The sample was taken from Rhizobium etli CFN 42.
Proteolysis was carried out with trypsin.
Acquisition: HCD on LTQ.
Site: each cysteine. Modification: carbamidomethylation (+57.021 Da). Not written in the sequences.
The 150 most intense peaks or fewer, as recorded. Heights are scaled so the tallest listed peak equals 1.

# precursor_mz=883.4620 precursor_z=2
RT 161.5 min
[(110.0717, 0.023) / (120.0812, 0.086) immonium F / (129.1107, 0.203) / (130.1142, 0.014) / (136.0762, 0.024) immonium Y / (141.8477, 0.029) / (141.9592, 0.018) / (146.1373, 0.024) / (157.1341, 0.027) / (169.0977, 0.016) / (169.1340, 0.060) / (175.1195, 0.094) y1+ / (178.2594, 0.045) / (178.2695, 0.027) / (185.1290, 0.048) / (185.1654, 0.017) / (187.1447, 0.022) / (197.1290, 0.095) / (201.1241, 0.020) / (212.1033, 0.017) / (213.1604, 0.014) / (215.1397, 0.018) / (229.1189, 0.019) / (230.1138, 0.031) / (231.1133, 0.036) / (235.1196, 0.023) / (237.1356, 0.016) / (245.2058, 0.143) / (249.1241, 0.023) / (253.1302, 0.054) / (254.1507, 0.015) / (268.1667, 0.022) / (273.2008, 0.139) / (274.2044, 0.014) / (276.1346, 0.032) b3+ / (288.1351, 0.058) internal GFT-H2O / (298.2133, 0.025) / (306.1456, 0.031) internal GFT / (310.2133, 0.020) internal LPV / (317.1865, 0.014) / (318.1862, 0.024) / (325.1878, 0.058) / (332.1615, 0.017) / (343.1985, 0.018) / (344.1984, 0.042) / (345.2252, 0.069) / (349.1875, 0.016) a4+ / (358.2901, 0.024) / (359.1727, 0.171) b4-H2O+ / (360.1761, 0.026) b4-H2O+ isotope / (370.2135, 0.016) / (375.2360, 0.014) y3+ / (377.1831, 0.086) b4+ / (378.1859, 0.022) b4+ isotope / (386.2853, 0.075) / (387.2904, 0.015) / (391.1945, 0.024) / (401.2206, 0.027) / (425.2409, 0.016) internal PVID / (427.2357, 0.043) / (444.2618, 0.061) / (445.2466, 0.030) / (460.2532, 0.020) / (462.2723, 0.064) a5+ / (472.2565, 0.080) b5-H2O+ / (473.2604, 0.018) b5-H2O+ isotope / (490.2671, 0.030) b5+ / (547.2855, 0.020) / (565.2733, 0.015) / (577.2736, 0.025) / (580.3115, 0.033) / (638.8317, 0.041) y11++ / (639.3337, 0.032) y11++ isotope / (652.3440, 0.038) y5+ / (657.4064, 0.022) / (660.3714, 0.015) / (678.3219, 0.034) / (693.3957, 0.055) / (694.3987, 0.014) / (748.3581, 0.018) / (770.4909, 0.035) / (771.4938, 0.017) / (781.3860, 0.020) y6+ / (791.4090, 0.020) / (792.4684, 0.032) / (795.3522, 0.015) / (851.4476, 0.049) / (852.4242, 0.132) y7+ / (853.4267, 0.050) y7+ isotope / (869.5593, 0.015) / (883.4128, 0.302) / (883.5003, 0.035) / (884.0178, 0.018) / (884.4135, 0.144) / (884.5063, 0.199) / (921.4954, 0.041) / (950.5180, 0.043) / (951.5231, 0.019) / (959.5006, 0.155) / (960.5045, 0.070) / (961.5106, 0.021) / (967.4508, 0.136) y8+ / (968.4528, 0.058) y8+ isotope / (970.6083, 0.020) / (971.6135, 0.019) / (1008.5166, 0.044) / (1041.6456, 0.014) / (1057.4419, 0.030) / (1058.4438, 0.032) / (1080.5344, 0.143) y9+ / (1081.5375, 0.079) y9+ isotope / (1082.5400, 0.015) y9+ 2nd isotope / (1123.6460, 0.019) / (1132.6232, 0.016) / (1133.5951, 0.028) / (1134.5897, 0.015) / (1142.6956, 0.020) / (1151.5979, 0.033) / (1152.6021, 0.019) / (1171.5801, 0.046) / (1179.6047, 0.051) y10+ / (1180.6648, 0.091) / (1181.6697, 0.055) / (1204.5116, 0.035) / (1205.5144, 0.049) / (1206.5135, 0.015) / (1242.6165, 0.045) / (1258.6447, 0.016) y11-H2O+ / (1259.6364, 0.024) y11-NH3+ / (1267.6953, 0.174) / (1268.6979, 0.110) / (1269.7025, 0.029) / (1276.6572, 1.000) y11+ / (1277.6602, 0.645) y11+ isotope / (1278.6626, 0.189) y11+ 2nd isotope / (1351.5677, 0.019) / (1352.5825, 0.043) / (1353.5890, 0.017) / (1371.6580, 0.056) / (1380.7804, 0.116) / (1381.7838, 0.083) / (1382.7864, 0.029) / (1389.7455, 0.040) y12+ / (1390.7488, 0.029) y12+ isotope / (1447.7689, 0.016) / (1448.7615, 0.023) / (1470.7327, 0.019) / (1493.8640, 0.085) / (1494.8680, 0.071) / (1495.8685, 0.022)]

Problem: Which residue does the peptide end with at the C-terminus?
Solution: R, arginine.

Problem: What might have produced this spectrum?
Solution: AGFTLPVIDAENYTVR
Conf.: 0.99

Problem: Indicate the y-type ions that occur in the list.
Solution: y1, y3, y5, y6, y7, y8, y9, y10, y11 and y12.